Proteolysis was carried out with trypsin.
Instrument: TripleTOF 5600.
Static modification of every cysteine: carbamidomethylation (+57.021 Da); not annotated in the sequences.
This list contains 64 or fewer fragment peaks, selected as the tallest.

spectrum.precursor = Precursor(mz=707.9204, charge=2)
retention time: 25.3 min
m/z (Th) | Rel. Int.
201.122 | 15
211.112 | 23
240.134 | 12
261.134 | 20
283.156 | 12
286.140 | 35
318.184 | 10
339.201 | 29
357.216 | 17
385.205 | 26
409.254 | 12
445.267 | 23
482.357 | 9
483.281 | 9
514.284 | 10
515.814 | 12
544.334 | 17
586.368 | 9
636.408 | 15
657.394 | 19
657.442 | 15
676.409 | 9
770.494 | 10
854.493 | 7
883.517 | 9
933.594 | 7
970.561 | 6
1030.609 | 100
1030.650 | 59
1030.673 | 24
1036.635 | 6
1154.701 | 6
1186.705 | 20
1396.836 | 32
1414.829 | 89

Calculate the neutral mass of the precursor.
The expression (m/z − 1.00728) × 2 evaluates to 1413.826 Da.

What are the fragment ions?
1414.829	prec
1030.650	y9
286.140	b3
385.205	b4
211.112	b2-H2O
445.267	y4
1186.705	y11
657.394	internal PYILVA
357.216	y3-NH3
544.334	y5
201.122	a2
657.442	y6
515.814	y9(2+)
770.494	y7
933.594	y8
854.493	b8-NH3
970.561	b9
1154.701	b11

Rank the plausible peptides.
{"Q[Deamidated]VGVPYILVALNK": "very likely"}

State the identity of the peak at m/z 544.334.
The peak at m/z 544.334 is the ion y5, which here means the last 5 residues (VALNK), charge 1+.

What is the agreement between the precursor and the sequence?
We calculate m/z 707.9189, so the error is +2.2 ppm.

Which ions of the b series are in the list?
b3, b4, b9 and b11.

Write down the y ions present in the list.
y4, y5, y6, y7, y8, y9 and y11.